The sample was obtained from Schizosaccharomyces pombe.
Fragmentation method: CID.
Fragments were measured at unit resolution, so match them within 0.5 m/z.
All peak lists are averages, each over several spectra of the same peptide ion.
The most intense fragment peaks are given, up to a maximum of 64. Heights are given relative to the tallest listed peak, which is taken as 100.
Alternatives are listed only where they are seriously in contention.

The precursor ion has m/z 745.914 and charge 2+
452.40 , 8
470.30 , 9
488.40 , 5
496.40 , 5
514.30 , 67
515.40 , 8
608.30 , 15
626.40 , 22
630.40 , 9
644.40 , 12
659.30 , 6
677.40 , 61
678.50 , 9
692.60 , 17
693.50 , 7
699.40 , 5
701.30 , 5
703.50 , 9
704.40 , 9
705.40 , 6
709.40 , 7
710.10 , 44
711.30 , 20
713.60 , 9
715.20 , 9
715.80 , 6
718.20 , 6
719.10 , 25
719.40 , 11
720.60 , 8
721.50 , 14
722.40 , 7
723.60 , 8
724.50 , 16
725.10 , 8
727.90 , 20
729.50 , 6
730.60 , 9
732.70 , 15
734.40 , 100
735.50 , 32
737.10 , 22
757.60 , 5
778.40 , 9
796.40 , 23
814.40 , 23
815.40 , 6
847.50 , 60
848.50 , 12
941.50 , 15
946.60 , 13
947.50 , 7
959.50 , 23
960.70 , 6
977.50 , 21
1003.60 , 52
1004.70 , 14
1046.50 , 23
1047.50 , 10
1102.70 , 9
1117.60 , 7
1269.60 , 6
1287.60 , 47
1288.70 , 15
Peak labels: 470.30 b5-H2O, 488.40 b5, 496.40 y5-H2O, 514.30 y5, 515.40 y5 13C, 626.40 b7-H2O, 644.40 b7, 677.40 y6, 678.50 y6 13C, 729.50 a8, 734.40 y7, 735.50 y7 13C, 737.10 precursor-H2O++, 757.60 b8, 796.40 b9-H2O, 814.40 b9, 815.40 b9 13C, 847.50 y8, 848.50 y8 13C, 946.60 y9, 947.50 y9 13C, 959.50 b10-H2O, 977.50 b10, 1003.60 y10, 1004.70 y10 13C, 1102.70 y11, 1269.60 b13-H2O, 1287.60 b13, 1288.70 b13 13C
Proposed sequence: SSLTVGVIGYPNVGK
Confidence: very high
Modifications: none
Molecular formula: C67H111N17O21
Theoretical neutral mass: 1489.8140 Da
Matched intensity: 63%
Protein match: GTPase grn1 (grn1, O74791)
Location: 268-282
Organism: Schizosaccharomyces pombe
Residues whose order the peaks leave open: S1-T4, P11-V13, G14-K15